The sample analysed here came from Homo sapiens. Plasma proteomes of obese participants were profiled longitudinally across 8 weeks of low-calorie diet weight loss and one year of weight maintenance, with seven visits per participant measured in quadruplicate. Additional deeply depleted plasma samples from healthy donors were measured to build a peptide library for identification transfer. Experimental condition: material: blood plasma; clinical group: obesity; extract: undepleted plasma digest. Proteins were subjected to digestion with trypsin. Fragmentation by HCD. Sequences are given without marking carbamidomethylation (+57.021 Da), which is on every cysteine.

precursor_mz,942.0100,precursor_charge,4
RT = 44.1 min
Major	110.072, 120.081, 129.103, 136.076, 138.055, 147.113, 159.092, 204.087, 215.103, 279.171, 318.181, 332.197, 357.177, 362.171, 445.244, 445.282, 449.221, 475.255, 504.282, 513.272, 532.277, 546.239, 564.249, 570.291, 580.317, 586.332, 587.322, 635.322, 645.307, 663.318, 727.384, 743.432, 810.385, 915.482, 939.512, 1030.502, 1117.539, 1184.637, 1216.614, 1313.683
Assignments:
| m/z | ion |
|---|---|
| 120.081 | imm(F) |
| 129.103 | y1-H2O |
| 147.113 | y1 |
| 332.197 | b3 |
| 357.177 | int. LNE |
| 445.282 | b4 |
| 743.432 | y7 |
| 915.482 | y9 |
| 1030.502 | y10 |
| 1117.539 | y11 |
| 1216.614 | y12 |
Leading candidate: AIFILNEAN(deam)NLGLLDPNSVSLIILVSDGDPTVGELK
ID confidence: unlikely, 15%
Could also be: AIFILN(deam)EANNLGLLDPNSVSLIILVSDGDPTVGELK (unlikely, 15%); AIFILNEANNLGLLDPN(deam)SVSLIILVSDGDPTVGELK (unlikely, 15%); AIFILNEANN(deam)LGLLDPNSVSLIILVSDGDPTVGELK (unlikely, 10%)
The peaks do not settle the modification site.